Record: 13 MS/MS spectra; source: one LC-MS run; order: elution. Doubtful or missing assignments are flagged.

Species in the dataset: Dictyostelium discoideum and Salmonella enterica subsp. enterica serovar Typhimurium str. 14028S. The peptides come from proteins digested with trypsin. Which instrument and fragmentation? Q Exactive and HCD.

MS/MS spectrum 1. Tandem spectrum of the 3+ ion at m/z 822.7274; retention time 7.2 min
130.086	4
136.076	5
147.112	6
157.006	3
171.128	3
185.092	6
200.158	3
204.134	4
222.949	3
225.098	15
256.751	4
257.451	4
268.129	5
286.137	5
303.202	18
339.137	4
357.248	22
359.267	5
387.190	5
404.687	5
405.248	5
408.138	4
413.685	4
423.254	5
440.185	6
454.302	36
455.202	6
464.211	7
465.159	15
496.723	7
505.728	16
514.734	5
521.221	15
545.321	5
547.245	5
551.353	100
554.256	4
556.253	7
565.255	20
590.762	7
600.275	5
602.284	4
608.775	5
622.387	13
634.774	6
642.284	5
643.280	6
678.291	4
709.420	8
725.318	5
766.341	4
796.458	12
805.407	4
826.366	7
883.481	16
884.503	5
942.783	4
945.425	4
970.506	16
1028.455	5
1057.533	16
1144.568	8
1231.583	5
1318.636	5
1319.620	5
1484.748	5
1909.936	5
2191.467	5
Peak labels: 147.112 y1 +K, 357.248 y3 +PL, 454.302 y4 +P, 551.353 y5 +P, 622.387 y6 +A, 709.420 y7 +S, 796.458 y8 +S, 883.481 y9 +S, 970.506 y10 +S, 1057.533 y11 +S, 1144.568 y12 +S, 1318.636 y14 +SS, 225.098 b2 +SH, 339.137 b3 +N, 440.185 b4 +T, 642.284 b6 +TT, 945.425 b9 +TTT, 130.086 y1-NH3, 725.318 b7-H2O, 826.366 b8-H2O, 413.685 b8-H2O^2+, 464.211 b9-H2O^2+, 1028.455 b10-H2O, 514.734 b10-H2O^2+, 565.255 b11-H2O^2+, 608.775 b12-H2O^2+, 405.248 internal-PPPL
Proposed sequence: SHNTTTTTTTTSSSSSSSSAPPPLK via the M+1 peak
Chance of being right: 99%
Alternative assignments: -
Modifications: none; Formula: C99H165N29O44; Explained intensity: 60%; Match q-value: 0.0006; Source protein: RNA-binding region RNP-1 domain-containing protein (DDB_G0285361, Q54NB4); Precursor neutral mass: 2465.160 Da (M+1 peak)

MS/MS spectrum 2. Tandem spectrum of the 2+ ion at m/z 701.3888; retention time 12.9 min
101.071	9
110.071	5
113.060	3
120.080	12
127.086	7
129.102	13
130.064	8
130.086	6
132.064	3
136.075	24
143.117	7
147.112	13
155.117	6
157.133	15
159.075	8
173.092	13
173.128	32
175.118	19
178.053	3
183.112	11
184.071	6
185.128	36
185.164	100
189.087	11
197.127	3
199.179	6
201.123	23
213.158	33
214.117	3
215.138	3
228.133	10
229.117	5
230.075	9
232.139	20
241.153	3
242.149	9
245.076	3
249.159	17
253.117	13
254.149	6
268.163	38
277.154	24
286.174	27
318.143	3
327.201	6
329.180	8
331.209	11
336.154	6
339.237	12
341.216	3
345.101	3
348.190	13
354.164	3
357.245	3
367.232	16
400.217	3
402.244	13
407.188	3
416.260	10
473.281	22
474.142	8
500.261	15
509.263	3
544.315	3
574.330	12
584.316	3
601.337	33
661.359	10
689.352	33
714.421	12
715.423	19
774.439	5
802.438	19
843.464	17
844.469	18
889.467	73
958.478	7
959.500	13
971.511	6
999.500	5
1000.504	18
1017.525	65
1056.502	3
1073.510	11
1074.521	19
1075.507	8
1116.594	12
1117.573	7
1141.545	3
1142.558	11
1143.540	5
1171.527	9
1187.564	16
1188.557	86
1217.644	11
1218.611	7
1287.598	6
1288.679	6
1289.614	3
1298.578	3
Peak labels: 175.118 y1 +R, 416.260 y4 +GAL, 574.330 y6 +GT, 689.352 y7 +S(+27.99), 802.438 y8 +I, 889.467 y9 +S, 1017.525 y10 +Q, 509.263 y10^2+, 1116.594 y11 +V, 1217.644 y12 +T, 1288.679 y13 +A, 185.128 b2 +IA, 286.174 b3 +T, 1000.504 y10-NH3, 500.261 y10-H2O^2+, 268.163 b3-H2O, 367.232 b4-H2O, 157.133 a2, 242.149 internal-GAL, 329.180 internal-TVQ, 400.217 internal-ATVQ, 101.071 imm. Q
Proposed sequence: IATVQSIS(+27.99)GTGALR
Chance of being right: 75%
Alternative assignments: IATVQS(+27.99)ISGTGALR (prob. 10%)
The fragments leave the site open.
Source protein: Aspartate aminotransferase, mitochondrial (aatA, Q55F21); Precursor neutral mass: 1400.763 Da

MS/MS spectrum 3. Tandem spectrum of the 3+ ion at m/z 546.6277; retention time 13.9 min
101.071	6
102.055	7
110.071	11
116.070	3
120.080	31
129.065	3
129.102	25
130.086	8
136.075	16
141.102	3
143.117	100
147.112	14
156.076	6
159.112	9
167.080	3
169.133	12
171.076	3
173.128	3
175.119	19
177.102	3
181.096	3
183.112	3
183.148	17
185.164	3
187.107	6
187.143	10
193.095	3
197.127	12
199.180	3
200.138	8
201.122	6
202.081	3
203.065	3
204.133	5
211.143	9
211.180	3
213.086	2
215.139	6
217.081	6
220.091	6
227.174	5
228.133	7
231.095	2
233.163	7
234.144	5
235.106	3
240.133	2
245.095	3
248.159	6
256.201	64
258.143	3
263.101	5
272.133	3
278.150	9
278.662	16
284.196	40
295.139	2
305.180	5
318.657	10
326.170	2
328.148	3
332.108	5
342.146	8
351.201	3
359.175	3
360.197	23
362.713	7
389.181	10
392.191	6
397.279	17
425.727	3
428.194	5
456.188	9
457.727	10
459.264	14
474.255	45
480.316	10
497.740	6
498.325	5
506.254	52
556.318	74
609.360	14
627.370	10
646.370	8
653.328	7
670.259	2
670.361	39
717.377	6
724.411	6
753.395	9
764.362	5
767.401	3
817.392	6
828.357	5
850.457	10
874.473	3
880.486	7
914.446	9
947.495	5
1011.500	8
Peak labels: 175.119 y1 +R, 360.197 y3 +AN, 459.264 y4 +V, 556.318 y5 +P, 278.662 y5^2+, 670.361 y6 +N, 817.392 y7 +M(+15.99), 914.446 y8 +P, 457.727 y8^2+, 1011.500 y9 +P, 506.254 y9^2+, 284.196 b2 +(+57.02)-IL, 397.279 b3 +L, 498.325 b4 +T, 627.370 b5 +E, 272.133 y2-NH3, 653.328 y6-NH3, 753.395 y7-CH4SO, 425.727 y8-CH4SO^2+, 947.495 y9-CH4SO, 474.255 y9-CH4SO^2+, 497.740 y9-NH3^2+, 480.316 b4-H2O, 609.360 b5-H2O, 143.117 a1, 256.201 a2, 169.133 internal-PV-CO, 187.143 internal-LT-CO, 197.127 internal-PV, 199.180 internal-LL-CO, 213.086 internal-TE-H2O, 215.139 internal-LT, 227.174 internal-LL, 231.095 internal-TE, 245.095 internal-PM(+15.99), 328.148 internal-TEP, 342.146 internal-PPM(+15.99), 456.188 internal-PPM(+15.99)N, 102.055 imm. E
Proposed sequence: (+57.02)-ILLTEPPM(+15.99)NPVANR
Chance of being right: 65%
Alternative assignments: -
Precursor neutral mass: 1636.861 Da

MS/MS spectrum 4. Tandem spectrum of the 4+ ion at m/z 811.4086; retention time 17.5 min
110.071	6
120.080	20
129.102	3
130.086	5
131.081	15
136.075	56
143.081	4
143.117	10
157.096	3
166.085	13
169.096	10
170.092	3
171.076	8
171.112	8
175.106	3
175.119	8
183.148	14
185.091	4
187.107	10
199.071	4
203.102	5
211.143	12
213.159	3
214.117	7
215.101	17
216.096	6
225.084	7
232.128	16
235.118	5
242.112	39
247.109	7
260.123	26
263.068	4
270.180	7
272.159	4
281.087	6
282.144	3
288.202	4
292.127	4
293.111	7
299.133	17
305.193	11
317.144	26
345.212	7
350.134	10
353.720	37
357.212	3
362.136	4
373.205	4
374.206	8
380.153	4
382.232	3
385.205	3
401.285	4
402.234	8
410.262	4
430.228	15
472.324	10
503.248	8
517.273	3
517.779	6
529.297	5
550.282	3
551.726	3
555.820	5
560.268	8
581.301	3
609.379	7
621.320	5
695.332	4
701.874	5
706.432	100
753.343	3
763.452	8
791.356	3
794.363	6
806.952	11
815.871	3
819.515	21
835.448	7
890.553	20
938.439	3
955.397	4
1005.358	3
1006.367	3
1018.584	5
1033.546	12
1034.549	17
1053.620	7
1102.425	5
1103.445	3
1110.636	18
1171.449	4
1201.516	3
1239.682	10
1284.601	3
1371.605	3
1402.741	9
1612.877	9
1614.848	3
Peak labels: 175.119 y1 +R, 288.202 y2 +L, 401.285 y3 +I, 472.324 y4 +A, 609.379 y5 +H, 305.193 y5^2+, 706.432 y6 +P, 353.720 y6^2+, 819.515 y7 +L, 410.262 y7^2+, 890.553 y8 +A, 1053.620 y9 +Y, 1110.636 y10 +G, 555.820 y10^2+, 1239.682 y11 +E, 1402.741 y12 +Y, 701.874 y12^2+, 1612.877 y14 +PI, 260.123 b2 +(+57.02)-TT, 317.144 b3 +G, 430.228 b4 +I, 529.297 b5 +V, 791.356 b7 +M(+15.99)D, 815.871 b16^2+, 242.112 b2-H2O, 299.133 b3-H2O, 131.081 a1, 232.128 a2, 402.234 a4, 129.102 internal-GV-CO, 143.117 internal-GI-CO, 157.096 internal-GV, 169.096 internal-VS-H2O, 171.112 internal-GI, 183.148 internal-PI-CO, 187.107 internal-VS, 211.143 internal-PI, 213.159 internal-IV, 235.118 internal-PH, 247.109 internal-VM(+15.99), 263.068 internal-M(+15.99)D, 270.180 internal-GIV, 272.159 internal-TGI, 292.127 internal-GYA, 293.111 internal-YE, 350.134 internal-YEG, 362.136 internal-VM(+15.99)D, 374.206 internal-PIY, 503.248 internal-PIYE, 560.268 internal-PIYEG, 110.071 imm. H, 136.075 imm. Y
Proposed sequence: (+57.02)-TTGIVM(+15.99)DSGDGVSHTVPIYEGYALPHAILR
Chance of being right: 75%
Alternative assignments: -
Precursor neutral mass: 3241.605 Da

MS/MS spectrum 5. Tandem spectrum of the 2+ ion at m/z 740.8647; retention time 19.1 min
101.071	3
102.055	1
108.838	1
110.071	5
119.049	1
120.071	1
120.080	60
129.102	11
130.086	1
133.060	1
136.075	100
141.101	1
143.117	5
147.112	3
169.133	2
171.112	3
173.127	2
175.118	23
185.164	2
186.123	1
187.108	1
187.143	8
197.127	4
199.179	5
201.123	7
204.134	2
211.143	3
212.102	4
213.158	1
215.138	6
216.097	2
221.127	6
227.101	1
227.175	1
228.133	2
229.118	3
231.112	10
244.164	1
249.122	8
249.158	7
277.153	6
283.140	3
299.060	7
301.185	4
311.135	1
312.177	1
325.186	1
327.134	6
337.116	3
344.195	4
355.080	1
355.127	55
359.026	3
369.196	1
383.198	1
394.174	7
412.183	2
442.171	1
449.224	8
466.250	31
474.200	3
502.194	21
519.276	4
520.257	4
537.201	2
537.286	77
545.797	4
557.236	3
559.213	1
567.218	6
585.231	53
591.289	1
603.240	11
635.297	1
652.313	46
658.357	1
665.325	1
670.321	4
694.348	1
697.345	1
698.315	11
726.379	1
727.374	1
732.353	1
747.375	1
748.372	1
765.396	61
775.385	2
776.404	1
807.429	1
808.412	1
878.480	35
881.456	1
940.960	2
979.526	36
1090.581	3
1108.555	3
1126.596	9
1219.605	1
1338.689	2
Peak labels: 175.118 y1 +R, 312.177 y2 +H, 369.196 y3 +G, 466.250 y4 +P, 537.286 y5 +A, 652.313 y6 +D, 765.396 y7 +I, 383.198 y7^2+, 878.480 y8 +I, 979.526 y9 +T, 1126.596 y10 +F, 355.127 b2 +(+27.99)-YY, 502.194 b3 +F, 603.240 b4 +T, 449.224 y4-NH3, 520.257 y5-NH3, 748.372 y7-NH3, 337.116 b2-H2O, 585.231 b4-H2O, 698.315 b5-H2O, 327.134 a2, 474.200 a3, 732.353 p-NH3^2+, 187.143 internal-TI-CO, 197.127 internal-TI-H2O, 199.179 internal-II-CO, 201.123 internal-ID-CO, 215.138 internal-TI, 221.127 internal-FT-CO, 227.175 internal-II, 229.118 internal-ID, 231.112 internal-FT-H2O, 249.122 internal-FT, 283.140 internal-YF-CO, 311.135 internal-YF, 394.174 internal-YFT-H2O, 412.183 internal-YFT, 110.071 imm. H, 120.080 imm. F, 136.075 imm. Y
Proposed sequence: (+27.99)-YYFTIIDAPGHR
Chance of being right: 90%
Alternative assignments: -
Modifications: formylation on the N-terminus; Formula: C70H97N17O19; Explained intensity: 83%; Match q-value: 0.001; Precursor neutral mass: 1479.715 Da

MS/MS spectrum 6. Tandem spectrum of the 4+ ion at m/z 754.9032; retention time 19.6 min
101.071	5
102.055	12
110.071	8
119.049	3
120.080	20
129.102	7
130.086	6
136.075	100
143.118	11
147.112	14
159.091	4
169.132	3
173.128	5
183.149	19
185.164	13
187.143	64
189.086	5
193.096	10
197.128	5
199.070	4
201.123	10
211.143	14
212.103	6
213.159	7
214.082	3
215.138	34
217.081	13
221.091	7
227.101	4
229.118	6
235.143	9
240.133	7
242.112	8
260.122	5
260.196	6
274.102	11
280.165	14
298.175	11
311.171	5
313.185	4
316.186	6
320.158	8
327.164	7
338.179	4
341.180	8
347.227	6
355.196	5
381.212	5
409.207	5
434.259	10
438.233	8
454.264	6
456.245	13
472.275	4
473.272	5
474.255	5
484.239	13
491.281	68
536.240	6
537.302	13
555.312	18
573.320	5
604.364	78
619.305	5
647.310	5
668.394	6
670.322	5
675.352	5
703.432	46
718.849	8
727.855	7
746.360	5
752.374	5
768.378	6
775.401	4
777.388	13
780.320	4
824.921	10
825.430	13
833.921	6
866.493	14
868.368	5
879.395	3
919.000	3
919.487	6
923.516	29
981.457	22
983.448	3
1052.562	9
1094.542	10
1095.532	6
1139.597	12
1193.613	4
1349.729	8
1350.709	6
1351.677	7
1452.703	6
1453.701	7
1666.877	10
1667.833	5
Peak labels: 147.112 y1 +K, 260.196 y2 +I, 347.227 y3 +S, 434.259 y4 +S, 491.281 y5 +G, 604.364 y6 +I, 703.432 y7 +V, 866.493 y8 +Y, 923.516 y9 +G, 1052.562 y10 +E, 1139.597 y11 +S, 1349.729 y13 +PI, 1350.709 y27^2+, 215.138 b2 +TL, 316.186 b3 +T, 474.255 b5 +GT, 573.320 b6 +V, 727.855 b15^2+, 777.388 b16^2+ +V, 1666.877 b17 +I, 129.102 y1-H2O, 130.086 y1-NH3, 473.272 y5-H2O, 197.128 b2-H2O, 298.175 b3-H2O, 355.196 b4-H2O, 456.245 b5-H2O, 555.312 b6-H2O, 668.394 b7-H2O, 718.849 b15-H2O^2+, 768.378 b16-H2O^2+, 824.921 b17-H2O^2+, 187.143 a2, 173.128 internal-TV-CO, 183.149 internal-IP-CO, 185.164 internal-VI-CO, 189.086 internal-SE-CO, 193.096 internal-GY-CO, 199.070 internal-SE-H2O, 201.123 internal-TV, 211.143 internal-IP, 213.159 internal-VI, 217.081 internal-SE, 221.091 internal-GY, 229.118 internal-ID, 242.112 internal-TGT-H2O, 260.122 internal-TGT, 274.102 internal-SEG, 320.158 internal-GYV, 338.179 internal-VTH, 484.239 internal-PISEG, 102.055 imm. E, 110.071 imm. H, 136.075 imm. Y
Proposed sequence: TLTGTVIDSGDGVTHVIPISEGYVIGSSIK via the M+1 peak
Chance of being right: 99%
Alternative assignments: -
Modifications: none; Formula: C133H219N33O46; Explained intensity: 73%; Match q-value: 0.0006; Source protein: Actin-related protein 3 (arpC, P42528); Precursor neutral mass: 3015.584 Da (M+1 peak)

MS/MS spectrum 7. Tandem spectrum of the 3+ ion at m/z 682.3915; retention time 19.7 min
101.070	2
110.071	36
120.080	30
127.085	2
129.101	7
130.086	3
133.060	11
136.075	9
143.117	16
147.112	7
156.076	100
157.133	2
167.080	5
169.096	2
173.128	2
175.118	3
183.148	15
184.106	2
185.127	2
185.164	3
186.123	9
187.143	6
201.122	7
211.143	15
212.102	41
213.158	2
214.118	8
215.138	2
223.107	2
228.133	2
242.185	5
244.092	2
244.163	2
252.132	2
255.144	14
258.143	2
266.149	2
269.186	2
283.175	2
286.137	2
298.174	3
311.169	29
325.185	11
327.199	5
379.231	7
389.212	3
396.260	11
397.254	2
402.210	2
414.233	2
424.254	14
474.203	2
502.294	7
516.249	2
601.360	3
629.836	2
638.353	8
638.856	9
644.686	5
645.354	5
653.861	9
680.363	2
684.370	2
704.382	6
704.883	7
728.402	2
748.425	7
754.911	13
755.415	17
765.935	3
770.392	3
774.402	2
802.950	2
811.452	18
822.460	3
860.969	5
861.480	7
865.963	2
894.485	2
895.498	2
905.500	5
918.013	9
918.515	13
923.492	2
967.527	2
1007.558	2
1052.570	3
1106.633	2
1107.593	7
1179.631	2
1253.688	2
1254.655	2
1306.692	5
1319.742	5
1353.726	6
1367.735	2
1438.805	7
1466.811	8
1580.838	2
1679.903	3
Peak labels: 156.076 y1 +H, 255.144 y2 +V, 402.210 y3 +F, 516.249 y4 +N, 728.402 y6 +LV, 653.861 y11^2+, 704.382 y12^2+ +T, 754.911 y13^2+ +T, 811.452 y14^2+ +L, 918.013 y16^2+ +NV, 644.686 y17^3+ +P, 211.143 b2 +LP, 325.185 b3 +N, 424.254 b4 +V, 822.460 b15^2+, 645.354 y11-NH3^2+, 802.950 y14-NH3^2+, 183.148 a2, 396.260 a4, 184.106 internal-PN-CO, 185.164 internal-VL-CO, 186.123 internal-NV-CO, 187.143 internal-LT-CO, 212.102 internal-PN, 213.158 internal-VL, 214.118 internal-NV, 215.138 internal-LT, 311.169 internal-PNV, 327.199 internal-NVL, 110.071 imm. H, 120.080 imm. F, 704.883 y12^2+ isotope, 755.415 y13^2+ isotope, 918.515 y16^2+ isotope
Proposed sequence: LPNVLTTPIRPDLVNFVH
Chance of being right: 99%
Alternative assignments: -
Modifications: none; Formula: C95H153N25O25; Explained intensity: 65%; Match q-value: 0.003; Source protein: Large ribosomal subunit protein uL4 (rpl4, Q54Z69); Precursor neutral mass: 2044.153 Da

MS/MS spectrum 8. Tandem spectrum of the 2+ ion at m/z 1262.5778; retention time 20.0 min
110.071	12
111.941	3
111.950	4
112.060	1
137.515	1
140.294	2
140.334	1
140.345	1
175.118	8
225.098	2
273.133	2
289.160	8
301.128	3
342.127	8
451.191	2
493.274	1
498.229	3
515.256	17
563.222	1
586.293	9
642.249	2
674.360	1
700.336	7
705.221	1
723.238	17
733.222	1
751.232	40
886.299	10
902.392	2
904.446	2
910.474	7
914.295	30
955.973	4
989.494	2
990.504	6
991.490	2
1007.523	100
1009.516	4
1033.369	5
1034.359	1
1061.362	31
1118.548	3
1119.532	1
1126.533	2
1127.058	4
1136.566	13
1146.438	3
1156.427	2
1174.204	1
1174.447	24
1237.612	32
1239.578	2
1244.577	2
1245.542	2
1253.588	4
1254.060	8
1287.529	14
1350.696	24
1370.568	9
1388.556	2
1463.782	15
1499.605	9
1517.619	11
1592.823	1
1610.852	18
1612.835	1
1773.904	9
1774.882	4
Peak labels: 175.118 y1 +R, 289.160 y2 +N, 515.256 y4 +PE, 586.293 y5 +A, 700.336 y6 +N, 910.474 y8 +PL, 1007.523 y9 +P, 1136.566 y10 +E, 1237.612 y11 +T, 1350.696 y12 +L, 1463.782 y13 +L, 1610.852 y14 +F, 1773.904 y15 +Y, 751.232 b6, 914.295 b7 +Y, 1061.362 b8 +F, 1174.447 b9 +L, 1287.529 b10 +L, 1517.619 b12 +TE, 498.229 y4-NH3, 990.504 y9-NH3, 1118.548 y10-H2O, 1119.532 y10-NH3, 1592.823 y14-H2O, 733.222 b6-H2O, 1156.427 b9-H2O, 1370.568 b11-H2O, 1499.605 b12-H2O, 723.238 a6, 886.299 a7, 1033.369 a8, 1254.060 p-NH3^2+, 273.133 internal-HY-CO, 301.128 internal-HY, 342.127 internal-PED, 493.274 internal-PPLNA, 563.222 internal-DHYF, 642.249 internal-PEDHY, 110.071 imm. H
Proposed sequence: C(+39.99)EPEDHYFLLTEPPLNAPENR
Chance of being right: 70%
Alternative assignments: -
Precursor neutral mass: 2523.141 Da

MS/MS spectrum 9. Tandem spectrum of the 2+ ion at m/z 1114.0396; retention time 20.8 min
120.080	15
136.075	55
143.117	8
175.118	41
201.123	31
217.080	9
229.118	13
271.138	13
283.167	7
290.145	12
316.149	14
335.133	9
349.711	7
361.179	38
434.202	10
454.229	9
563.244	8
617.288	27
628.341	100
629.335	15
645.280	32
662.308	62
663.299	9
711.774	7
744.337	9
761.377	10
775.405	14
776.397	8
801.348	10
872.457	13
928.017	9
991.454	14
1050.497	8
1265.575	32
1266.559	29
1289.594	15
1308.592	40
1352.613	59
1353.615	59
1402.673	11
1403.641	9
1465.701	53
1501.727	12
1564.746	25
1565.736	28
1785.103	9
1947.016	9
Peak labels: 175.118 y1 +R, 290.145 y2 +D, 361.179 y3 +A, 628.341 y6 +PGI, 775.405 y7 +F, 1266.559 y12, 1353.615 y13 +S, 1565.736 y15 +VL, 229.118 b2 +DL, 563.244 b5 +YGN, 662.308 b6 +V, 761.377 b7 +V, 991.454 y19-NH3^2+, 645.280 b6-NH3, 201.123 a2, 271.138 internal-GNV, 335.133 internal-YGN, 434.202 internal-YGNV, 454.229 internal-PGIAD, 120.080 imm. F, 136.075 imm. Y
Proposed sequence: DLYGNVVLSGGTT(+27.99)M(+15.99)FPGIADR
Chance of being right: 45%
Alternative assignments: DLYGNVVLSGGT(+27.99)TM(+15.99)FPGIADR (prob. 40%)
The fragments leave the site open.
Precursor neutral mass: 2226.065 Da

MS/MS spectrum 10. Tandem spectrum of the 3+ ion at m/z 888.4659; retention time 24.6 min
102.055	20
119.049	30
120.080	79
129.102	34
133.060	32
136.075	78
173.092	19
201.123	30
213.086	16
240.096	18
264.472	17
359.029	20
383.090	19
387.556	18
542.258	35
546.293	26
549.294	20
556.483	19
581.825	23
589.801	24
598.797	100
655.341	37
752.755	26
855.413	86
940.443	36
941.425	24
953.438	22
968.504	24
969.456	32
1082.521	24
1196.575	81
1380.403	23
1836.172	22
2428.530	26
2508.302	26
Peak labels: 855.413 y7, 969.456 y8 +N, 1196.575 b10, 598.797 b10^2+, 655.341 b11^2+ +L, 129.102 y1-H2O, 201.123 a2, 102.055 imm. E, 136.075 imm. Y
Proposed sequence: IDQLLHESLM(+15.99)LVTALNPYIGYDK via the M+1 peak
Chance of being right: 60%
Alternative assignments: -
Precursor neutral mass: 2662.376 Da (M+1 peak)

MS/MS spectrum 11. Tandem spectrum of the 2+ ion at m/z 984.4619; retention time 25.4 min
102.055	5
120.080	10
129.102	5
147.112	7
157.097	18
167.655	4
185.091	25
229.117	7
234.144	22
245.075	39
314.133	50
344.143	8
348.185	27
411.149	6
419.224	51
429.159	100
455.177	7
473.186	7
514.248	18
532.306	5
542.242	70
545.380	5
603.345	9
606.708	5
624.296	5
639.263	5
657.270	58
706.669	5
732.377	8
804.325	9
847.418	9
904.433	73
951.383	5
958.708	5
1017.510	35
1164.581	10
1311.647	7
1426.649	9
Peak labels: 147.112 y1 +K, 234.144 y2 +S, 348.185 y3 +N, 419.224 y4 +A, 532.306 y5 +I, 603.345 y6 +A, 732.377 y7 +E, 847.418 y8 +D, 904.433 y9 +G, 1017.510 y10 +I, 1164.581 y11 +F, 1311.647 y12 +F, 185.091 b2 +(+27.99)-GV, 314.133 b3 +E, 429.159 b4 +D, 542.242 b5 +L, 657.270 b6 +D, 129.102 y1-H2O, 411.149 b4-H2O, 639.263 b6-H2O, 157.097 a2, 514.248 a5, 229.117 internal-VE, 245.075 internal-ED, 344.143 internal-VED, 473.186 internal-EDLD, 102.055 imm. E, 120.080 imm. F
Proposed sequence: (+27.99)-GVEDLDFFIGDEAIANSK
Chance of being right: 90%
Alternative assignments: -
Modifications: formylation on the N-terminus; Formula: C87H130N20O32; Explained intensity: 92%; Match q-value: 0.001; Source protein: Actin-related protein 3 (arpC, P42528); Precursor neutral mass: 1966.909 Da

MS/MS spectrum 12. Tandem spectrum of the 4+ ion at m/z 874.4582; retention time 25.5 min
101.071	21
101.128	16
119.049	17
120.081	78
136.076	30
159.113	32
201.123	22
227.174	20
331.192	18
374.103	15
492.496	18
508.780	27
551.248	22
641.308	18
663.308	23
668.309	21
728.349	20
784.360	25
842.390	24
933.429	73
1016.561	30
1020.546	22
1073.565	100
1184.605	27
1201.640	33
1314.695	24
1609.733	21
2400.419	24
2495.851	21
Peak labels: 1016.561 y9, 508.780 y9^2+, 1073.565 y10 +G, 1201.640 y11 +Q, 1314.695 y12 +I, 663.308 b12^2+, 784.360 b14^2+ +LE, 1184.605 y11-NH3, 933.429 b17-NH3^2+, 159.113 a2, 201.123 internal-LS, 227.174 internal-LL, 101.071 imm. Q
Proposed sequence: SVNPTHDVSM(+15.99)QLLEDLSLIAIQGPTTESILQK via the M+1 peak
Chance of being right: 60%
Alternative assignments: -
Precursor neutral mass: 3493.804 Da (M+1 peak)

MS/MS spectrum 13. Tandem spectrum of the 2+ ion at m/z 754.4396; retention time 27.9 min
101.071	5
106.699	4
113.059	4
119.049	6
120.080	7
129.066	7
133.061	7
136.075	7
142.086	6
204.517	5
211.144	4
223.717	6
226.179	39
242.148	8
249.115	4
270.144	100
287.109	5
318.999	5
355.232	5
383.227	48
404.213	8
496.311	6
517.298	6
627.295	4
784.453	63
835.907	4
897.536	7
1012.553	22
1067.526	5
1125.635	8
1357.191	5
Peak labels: 404.213 y4, 517.298 y5 +I, 784.453 y8 +PGI, 897.536 y9 +L, 142.086 b1 +(+27.99)-I, 270.144 b2 +Q, 383.227 b3 +L, 496.311 b4 +L, 242.148 a2, 355.232 a3, 129.066 internal-GA, 211.144 internal-LP, 101.071 imm. Q
Proposed sequence: (+27.99)-IQLLDLPGIIEGAK
Chance of being right: 90%
Alternative assignments: -
Modifications: formylation on the N-terminus; Formula: C69H118N16O21; Explained intensity: 65%; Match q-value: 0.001; Source protein: Developmentally-regulated GTP-binding protein 1 homolog (drg1, Q54HP3); Precursor neutral mass: 1506.865 Da